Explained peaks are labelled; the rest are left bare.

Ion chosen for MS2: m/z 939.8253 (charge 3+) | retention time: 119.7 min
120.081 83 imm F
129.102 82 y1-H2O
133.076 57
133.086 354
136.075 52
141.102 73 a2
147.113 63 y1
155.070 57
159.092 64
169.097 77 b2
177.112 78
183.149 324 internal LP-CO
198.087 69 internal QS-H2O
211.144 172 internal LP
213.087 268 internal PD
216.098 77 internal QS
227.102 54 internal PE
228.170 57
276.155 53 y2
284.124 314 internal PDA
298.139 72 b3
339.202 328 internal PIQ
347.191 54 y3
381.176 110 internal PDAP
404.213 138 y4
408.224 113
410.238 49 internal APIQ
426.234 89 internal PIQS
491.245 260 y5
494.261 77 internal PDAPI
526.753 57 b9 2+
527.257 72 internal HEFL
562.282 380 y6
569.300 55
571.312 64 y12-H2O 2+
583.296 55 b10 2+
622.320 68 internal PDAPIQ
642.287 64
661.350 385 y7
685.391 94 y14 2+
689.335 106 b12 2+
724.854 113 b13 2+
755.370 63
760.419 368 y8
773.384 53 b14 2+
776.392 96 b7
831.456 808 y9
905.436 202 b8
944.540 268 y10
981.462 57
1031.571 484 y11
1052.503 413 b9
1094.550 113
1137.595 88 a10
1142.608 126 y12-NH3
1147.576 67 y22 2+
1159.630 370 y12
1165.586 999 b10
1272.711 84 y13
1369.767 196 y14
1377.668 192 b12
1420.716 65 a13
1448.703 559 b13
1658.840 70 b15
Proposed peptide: APEILDHEFLPDAPIQSIAVVASGAEK
Match probability: 99%
Competing matches: nothing close
PTMs: none
Monoisotopic mass: 2816.4596 Da
Share of listed intensity explained: 89%
Backbone bonds with an ion: 22 of 26
Order taken from the database: A1-P2, D6-H7, P11-D12

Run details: In terms of species, the sample is from Marchantia polymorpha. Proteolysis: trypsin. The instrument was Orbitrap Exploris 480, and the fragmentation method was HCD.